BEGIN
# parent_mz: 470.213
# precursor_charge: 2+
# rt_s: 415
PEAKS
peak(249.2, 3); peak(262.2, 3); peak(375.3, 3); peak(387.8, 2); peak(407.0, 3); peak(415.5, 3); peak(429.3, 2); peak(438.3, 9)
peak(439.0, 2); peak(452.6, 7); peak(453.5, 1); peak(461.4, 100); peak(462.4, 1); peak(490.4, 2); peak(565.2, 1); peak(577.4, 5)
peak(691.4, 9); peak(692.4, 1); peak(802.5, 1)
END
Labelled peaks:
- 262.2: y(2)
- 375.3: y(3)
- 577.4: y(5)
- 691.4: y(6)
- 249.2: b(2)
- 461.4: p-H2O^2+
- 692.4: y(6) isotope
Proposed sequence: M[Oxidation]TNSDLSR
Confidence: near certain
Chemical formula: C35H62N12O16S; Share of listed intensity explained: 78%; Backbone bonds with an ion: 4 of 7; Precursor neutral mass: 938.411 Da; Residues the ladder does not order: M1-T2, S4-D5, S7-R8

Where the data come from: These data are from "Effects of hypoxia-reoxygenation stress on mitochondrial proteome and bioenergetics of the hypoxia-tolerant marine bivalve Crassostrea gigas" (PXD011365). Material from Magallana gigas was analysed. Conditions of this sample: material: gill mitochondria. The digestion used trypsin. Peptides were fragmented with CID. Fragment m/z values are accurate only to about 0.5.